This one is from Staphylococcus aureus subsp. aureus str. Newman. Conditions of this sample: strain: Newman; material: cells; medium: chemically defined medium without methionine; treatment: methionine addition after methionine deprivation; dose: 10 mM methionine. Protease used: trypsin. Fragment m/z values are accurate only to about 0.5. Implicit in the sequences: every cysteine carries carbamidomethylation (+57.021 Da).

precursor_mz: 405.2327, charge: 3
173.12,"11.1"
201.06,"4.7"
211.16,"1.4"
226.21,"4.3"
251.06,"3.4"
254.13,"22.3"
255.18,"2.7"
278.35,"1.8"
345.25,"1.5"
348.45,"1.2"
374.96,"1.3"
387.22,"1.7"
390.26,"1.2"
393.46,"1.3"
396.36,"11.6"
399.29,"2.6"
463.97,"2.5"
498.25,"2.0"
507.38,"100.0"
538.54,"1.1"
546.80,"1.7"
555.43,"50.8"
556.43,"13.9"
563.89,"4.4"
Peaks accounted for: 463.97 = y7^2, 507.38 = y8^2 +S, 563.89 = y9^2 +L, 201.06 = b2 +SL, 396.36 = b7^2, 498.25 = y8-18^2, 173.12 = a2, 399.29 = parent-18^3
Rank 1: SLSFIKDYIK
Chance of being right: 0.99
Molecular formula: C58H92N12O16 | Calculated monoisotopic mass: 1212.6754 Da | Share of listed intensity explained: 55% | From protein: Alanine--tRNA ligase (alaS, A6QHF9) | Protein positions: 865-874 | Protein's organism: Staphylococcus aureus | Residues the ladder does not order: F4-D7, Y8-K10